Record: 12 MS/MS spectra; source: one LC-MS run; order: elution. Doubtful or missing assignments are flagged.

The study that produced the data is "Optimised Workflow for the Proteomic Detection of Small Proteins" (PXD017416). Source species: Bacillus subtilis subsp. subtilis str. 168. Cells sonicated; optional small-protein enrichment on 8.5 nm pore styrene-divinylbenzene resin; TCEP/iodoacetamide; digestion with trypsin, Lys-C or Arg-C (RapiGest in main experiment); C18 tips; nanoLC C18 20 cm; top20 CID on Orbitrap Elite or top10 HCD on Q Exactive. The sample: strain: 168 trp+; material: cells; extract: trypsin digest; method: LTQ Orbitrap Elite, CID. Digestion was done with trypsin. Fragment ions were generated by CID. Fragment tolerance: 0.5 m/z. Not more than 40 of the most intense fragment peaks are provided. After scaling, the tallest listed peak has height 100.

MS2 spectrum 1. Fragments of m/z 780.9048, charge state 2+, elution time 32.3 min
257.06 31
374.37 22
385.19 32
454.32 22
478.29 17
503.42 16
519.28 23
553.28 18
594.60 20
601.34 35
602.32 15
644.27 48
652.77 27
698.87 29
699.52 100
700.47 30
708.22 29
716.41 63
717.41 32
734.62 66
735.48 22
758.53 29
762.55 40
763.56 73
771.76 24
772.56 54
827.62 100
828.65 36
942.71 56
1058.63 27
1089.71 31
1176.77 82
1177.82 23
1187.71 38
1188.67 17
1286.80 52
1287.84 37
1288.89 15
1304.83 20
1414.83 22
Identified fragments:
374.37	y3
385.19	b3
454.32	b4-18
503.42	y4
594.60	b10^2
601.34	b5-18
699.52	y6
700.47	y6 13C
708.22	y12-18^2 or b12^2
716.41	b6-18
717.41	b6-18 13C
827.62	y7
828.65	y7 13C
942.71	y8
1058.63	b9
1089.71	y9
1176.77	y10
1177.82	y10 13C
1187.71	b10
1188.67	b10 13C
1286.80	b11
1287.84	b11 13C
1304.83	y11
1414.83	b12
Best candidate: [+57.0215]-AQQSFDKPVEVQK
Assignment confidence: likely
Other possibilities: nothing close
Neutral mass: 1559.795 Da

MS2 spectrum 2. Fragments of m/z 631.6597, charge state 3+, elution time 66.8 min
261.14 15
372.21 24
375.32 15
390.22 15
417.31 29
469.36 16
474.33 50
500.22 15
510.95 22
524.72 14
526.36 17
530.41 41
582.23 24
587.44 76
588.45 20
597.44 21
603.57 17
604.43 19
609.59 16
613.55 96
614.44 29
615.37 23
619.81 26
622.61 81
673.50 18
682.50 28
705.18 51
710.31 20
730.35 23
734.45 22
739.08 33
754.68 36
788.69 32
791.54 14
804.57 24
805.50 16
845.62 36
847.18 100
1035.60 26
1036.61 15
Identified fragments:
417.31	y4
524.72	b9^2
530.41	y5
582.23	b10^2
673.50	b12-18^2
682.50	b12^2
730.35	y7
739.08	b13^2
788.69	b14^2
791.54	b6
845.62	y8 or b15^2
Best candidate: [+57.0215]-YDKEVVAGEDSLIVNGK
Assignment confidence: long shot
Other possibilities: YDKEVVAGE[+57.0215]DSLIVNGK [long shot]
Positional isomers that this scan does not fully resolve.
Neutral mass: 1891.957 Da

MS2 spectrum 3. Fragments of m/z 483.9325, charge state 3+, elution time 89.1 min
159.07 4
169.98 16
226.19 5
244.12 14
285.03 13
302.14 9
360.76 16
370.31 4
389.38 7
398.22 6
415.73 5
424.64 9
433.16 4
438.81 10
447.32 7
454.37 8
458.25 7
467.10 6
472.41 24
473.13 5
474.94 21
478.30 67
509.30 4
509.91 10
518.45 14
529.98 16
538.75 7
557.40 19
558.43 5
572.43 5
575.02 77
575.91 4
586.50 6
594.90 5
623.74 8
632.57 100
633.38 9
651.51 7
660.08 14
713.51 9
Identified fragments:
226.19	y2-18
244.12	y2
302.14	b2
447.32	b7^2
454.37	y8^2
458.25	y4
478.30	precursor-18^3
509.30	y9-18^2
518.45	y9^2
557.40	y5
558.43	y5 13C
575.02	y10^2
594.90	b10-18^2
632.57	y11^2
713.51	y7
Best candidate: WDLQH[+57.0215]GVVTIPK
Assignment confidence: likely
Other possibilities: nothing close
Neutral mass: 1448.776 Da

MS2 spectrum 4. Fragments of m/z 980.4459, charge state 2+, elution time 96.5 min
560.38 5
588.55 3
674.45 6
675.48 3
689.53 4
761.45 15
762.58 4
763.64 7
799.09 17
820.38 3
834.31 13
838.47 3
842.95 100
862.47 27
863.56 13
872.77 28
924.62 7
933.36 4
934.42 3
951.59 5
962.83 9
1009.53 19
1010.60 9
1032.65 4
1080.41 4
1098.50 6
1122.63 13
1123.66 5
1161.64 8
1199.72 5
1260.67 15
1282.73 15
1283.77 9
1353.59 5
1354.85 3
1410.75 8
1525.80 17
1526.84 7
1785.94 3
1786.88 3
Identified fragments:
560.38	y5
674.45	y6
675.48	y6 13C
761.45	y7
762.58	y7 13C
763.64	y14^2
799.09	y15^2
820.38	b8-18
838.47	b8
862.47	y8
863.56	y8 13C
872.77	y16^2
933.36	b9-18
951.59	b9
1009.53	y9
1010.60	y9 13C
1080.41	b10-18
1098.50	b10
1122.63	y10
1123.66	y10 13C
1199.72	b11
1282.73	y11
1283.77	y11 13C
1353.59	y12
1410.75	y13
1525.80	y14
1526.84	y14 13C
1785.94	b17
1786.88	b17 13C
Best candidate: SEFAN[+0.9840]GAC[+57.0215]LFTSNSNAIR
Assignment confidence: very likely
Other possibilities: nothing close
Share of listed intensity explained: 61%; Bond coverage: 13 of 17; Protein: Malonate-semialdehyde dehydrogenase (iolA, P42412); Neutral mass: 1958.877 Da; Order taken from the database: S1-E2, S14-I17

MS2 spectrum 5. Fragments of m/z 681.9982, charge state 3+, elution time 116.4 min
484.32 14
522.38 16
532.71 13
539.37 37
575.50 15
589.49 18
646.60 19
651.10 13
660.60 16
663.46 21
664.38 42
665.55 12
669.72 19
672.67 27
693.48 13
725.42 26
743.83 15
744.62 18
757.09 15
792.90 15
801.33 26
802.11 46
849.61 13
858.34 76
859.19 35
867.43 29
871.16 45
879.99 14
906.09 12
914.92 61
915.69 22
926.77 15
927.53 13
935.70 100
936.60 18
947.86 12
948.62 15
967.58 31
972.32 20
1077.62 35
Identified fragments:
484.32	b8^2
522.38	y4
539.37	y9^2
589.49	b10^2
660.60	y11^2
725.42	b6
867.43	y7
871.16	b15^2
879.99	y15^2
935.70	b16^2
967.58	b8
1077.62	y9
Best candidate: [+57.0215]-IDWGPVNQPISEEAFER
Assignment confidence: long shot
Other possibilities: nothing close
Neutral mass: 2042.973 Da

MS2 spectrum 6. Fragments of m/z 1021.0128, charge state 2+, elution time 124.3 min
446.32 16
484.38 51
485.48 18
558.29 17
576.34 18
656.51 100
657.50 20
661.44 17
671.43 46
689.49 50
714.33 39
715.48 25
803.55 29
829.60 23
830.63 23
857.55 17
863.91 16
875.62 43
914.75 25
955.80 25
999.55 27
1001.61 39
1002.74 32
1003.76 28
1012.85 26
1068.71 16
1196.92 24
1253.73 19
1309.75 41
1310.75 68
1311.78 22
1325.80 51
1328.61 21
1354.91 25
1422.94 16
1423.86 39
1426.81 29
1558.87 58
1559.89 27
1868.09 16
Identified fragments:
484.38	y4
485.48	y4 13C
714.33	y6 or b7-18
829.60	y7
863.91	y16^2
1001.61	y9
1012.85	precursor-17^2
1309.75	y12
1422.94	y13
Best candidate: DVTGFVLGGH[+57.0215]GDDMVPLVR
Assignment confidence: long shot
Other possibilities: nothing close
Neutral mass: 2040.011 Da

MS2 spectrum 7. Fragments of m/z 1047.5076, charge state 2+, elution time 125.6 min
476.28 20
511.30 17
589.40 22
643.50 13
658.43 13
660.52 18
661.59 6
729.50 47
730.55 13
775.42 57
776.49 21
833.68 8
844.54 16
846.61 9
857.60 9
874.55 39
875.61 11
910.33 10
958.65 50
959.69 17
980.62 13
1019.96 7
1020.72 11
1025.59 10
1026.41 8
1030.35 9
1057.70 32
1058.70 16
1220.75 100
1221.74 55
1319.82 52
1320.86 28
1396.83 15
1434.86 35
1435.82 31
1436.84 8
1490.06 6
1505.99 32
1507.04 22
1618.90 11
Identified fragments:
476.28	b4
511.30	y5
589.40	b5
658.43	y6
660.52	b6
661.59	b6 13C
729.50	y7
730.55	y7 13C
775.42	b7
776.49	b7 13C
844.54	y8
846.61	a8
874.55	b8
875.61	b8 13C
910.33	y17^2
958.65	y9
959.69	y9 13C
1057.70	y10
1058.70	y10 13C
1220.75	y11
1221.74	y11 13C
1319.82	y12
1320.86	y12 13C
1434.86	y13
1435.82	y13 13C
1505.99	y14
1507.04	y14 13C
1618.90	y15
Best candidate: [+57.0215]-AFAELADVYVNDAFGAAHR
Assignment confidence: likely
Other possibilities: nothing close
Neutral mass: 2093.001 Da

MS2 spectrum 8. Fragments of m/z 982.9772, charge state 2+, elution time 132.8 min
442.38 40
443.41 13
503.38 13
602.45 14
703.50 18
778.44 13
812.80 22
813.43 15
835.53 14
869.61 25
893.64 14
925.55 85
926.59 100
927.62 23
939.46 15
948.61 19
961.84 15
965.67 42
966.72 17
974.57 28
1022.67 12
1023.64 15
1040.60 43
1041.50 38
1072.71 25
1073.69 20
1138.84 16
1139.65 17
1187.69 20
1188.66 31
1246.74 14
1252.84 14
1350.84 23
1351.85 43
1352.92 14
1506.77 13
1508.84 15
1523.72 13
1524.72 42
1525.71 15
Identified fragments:
442.38	y4
443.41	y4 13C
778.44	b6
893.64	b7
925.55	y9
1040.60	b8
1072.71	y10
1073.69	y10 13C
1187.69	y11
1350.84	y12
1523.72	b13
Best candidate: [+57.0215]-DLLSEYDFPGDDVPVVK
Assignment confidence: long shot
Other possibilities: DLLSE[+57.0215]YDFPGDDVPVVK [long shot]; D[+57.0215]LLSEYDFPGDDVPVVK [long shot]
Positional isomers that this scan does not fully resolve.
Neutral mass: 1963.940 Da

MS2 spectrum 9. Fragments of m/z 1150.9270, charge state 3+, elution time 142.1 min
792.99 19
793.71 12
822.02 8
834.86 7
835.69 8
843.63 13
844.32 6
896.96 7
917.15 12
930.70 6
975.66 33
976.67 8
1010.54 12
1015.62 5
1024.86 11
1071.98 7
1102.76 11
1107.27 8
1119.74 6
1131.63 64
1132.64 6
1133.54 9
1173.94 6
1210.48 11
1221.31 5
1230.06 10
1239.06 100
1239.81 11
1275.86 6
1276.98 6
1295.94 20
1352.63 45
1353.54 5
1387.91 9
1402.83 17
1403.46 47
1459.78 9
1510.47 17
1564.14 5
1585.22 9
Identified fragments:
834.86	y16-18^2
843.63	y16^2
917.15	y17^2
975.66	b9
976.67	b9 13C
1010.54	y18^2
1015.62	b10-17
1024.86	y10
1102.76	y20^2 or b11-17
1119.74	b11
1210.48	y23^2
1230.06	y24-18^2
1239.06	y24^2
1275.86	y12
1276.98	y12 13C
1352.63	y26^2
1402.83	y27^2
1459.78	y28^2 or b28-18^2
1585.22	y15
Best candidate: [+57.0215]-GASC[+57.0215]TITNIGSAGGQWFTPVINHPEVAILGIGR
Assignment confidence: long shot
Other possibilities: nothing close
Neutral mass: 3449.759 Da

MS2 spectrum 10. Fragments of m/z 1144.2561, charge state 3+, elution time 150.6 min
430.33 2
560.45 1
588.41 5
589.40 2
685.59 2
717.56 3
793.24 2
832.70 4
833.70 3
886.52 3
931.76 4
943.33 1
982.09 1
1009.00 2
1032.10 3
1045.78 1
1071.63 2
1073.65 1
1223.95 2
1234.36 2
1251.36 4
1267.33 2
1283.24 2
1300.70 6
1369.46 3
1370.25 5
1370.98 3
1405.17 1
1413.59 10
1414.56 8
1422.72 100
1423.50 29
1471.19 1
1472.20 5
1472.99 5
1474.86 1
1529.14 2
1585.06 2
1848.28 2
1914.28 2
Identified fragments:
588.41	b5
717.56	y6
832.70	y7
931.76	y8
1413.59	y24-18^2 or b24-17^2
1472.20	y25^2
Best candidate: FDILVPITEFDRDVWNTPNNIVN[+0.9840]QLSELK
Assignment confidence: long shot
Other possibilities: FDILVPITEFDRDVWNTPNN[+0.9840]IVNQLSELK [long shot]; FDILVPITEFDRDVWNTPN[+0.9840]NIVNQLSELK [long shot]; FDILVPITEFDRDVWN[+0.9840]TPNNIVNQLSELK [long shot]
Positional isomers that this scan does not fully resolve.
Neutral mass: 3429.746 Da

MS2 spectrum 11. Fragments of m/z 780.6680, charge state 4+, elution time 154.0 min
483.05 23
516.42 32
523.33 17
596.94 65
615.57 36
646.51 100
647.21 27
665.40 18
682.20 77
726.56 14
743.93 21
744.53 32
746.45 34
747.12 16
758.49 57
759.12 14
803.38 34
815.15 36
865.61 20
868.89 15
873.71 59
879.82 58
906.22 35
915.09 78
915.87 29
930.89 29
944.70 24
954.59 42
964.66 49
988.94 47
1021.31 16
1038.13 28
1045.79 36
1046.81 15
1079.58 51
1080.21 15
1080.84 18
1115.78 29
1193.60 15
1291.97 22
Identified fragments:
483.05	b9^2
516.42	y5
523.33	y10^2
615.57	y6
665.40	b6
726.56	y7-18
744.53	y7
746.45	b14^2
758.49	y14^2
803.38	b15^2
815.15	y15^2
865.61	b8
873.71	y8
879.82	y16^2
915.09	y17^2
944.70	y9
964.66	b9 or y18^2
988.94	b18^2
1021.31	y19^2
1038.13	b19^2
1045.79	y10
1046.81	y10 13C
1079.58	b10
1291.97	b12
Best candidate: [+57.0215]-VPTPNVSLVDLVAELNQEVTAEEVNAALK
Assignment confidence: toss-up
Other possibilities: nothing close
Neutral mass: 3118.643 Da

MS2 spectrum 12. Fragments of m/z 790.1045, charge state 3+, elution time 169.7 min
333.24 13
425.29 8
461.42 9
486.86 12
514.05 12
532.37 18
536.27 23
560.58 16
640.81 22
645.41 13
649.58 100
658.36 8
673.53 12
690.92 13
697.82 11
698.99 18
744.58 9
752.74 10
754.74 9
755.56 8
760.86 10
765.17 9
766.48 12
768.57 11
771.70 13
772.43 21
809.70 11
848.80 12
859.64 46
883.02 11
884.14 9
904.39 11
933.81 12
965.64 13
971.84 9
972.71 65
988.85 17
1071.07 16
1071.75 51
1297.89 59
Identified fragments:
333.24	y3
461.42	y4
532.37	y5
560.58	b5
645.41	y6
649.58	y12^2
673.53	b6
698.99	y13^2
848.80	y16^2
859.64	b8
933.81	y18^2
972.71	b9
988.85	y9
1071.75	b10
1297.89	y12
Best candidate: [+26.0157]-FSIEGLDALVPVLDDIIAQSVK
Assignment confidence: very likely
Other possibilities: nothing close
Share of listed intensity explained: 60%; Bond coverage: 11 of 21; Protein: 2-oxoglutarate dehydrogenase E1 component (odhA, P23129); Neutral mass: 2367.292 Da; Order taken from the database: F1-E4, D7-A8, P11-L13, D14-I16, S20-K22